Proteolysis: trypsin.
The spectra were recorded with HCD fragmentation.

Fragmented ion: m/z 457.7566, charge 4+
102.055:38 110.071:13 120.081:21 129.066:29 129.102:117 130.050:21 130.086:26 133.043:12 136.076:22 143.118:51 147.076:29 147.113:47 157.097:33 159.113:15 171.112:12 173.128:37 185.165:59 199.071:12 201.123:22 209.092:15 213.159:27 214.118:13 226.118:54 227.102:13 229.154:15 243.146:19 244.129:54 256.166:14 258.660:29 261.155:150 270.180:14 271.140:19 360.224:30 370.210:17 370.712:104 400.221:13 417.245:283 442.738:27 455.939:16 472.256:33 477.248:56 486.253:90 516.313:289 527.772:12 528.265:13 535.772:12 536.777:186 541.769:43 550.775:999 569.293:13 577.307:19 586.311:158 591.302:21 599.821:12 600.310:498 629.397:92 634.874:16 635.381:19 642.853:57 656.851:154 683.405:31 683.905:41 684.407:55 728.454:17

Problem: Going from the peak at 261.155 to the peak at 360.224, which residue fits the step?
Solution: The residue matching the gap of 99.069 is valine (V), residue mass 99.068.

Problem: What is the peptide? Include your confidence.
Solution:
#1 RQARIDSGSEVIVGVNK (0.99)

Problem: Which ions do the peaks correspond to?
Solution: imm E = 102.055, y1-H2O = 129.102, y1-NH3 = 130.086, y1 = 147.113, internal VG = 157.097, internal VI-CO = 185.165, internal VI = 213.159, internal VN = 214.118, y2-H2O = 243.146, y2-NH3 = 244.129, internal VGV = 256.166, y5++ = 258.660, y2 = 261.155, internal IVG = 270.180, internal GVN = 271.140, y3 = 360.224, internal VGVN = 370.210, b6++ = 370.712, y4-NH3 = 400.221, y4 = 417.245, b8++ = 442.738, b9-H2O++ = 477.248, b9++ = 486.253, y5 = 516.313, b10-H2O++ = 541.769, b10++ = 550.775, b11-H2O++ = 591.302, b11++ = 600.310, y6 = 629.397, b12++ = 656.851

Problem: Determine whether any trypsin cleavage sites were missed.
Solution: 2 (after R1 and R4).

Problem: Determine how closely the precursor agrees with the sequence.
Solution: The m/z should be 457.7563 in theory, so the error is +0.6 ppm.

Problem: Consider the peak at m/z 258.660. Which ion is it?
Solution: m/z 258.660 is y5++: the last 5 residues (VGVNK), charge 2+.

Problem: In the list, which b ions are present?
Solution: b6, b8, b9, b10, b11 and b12.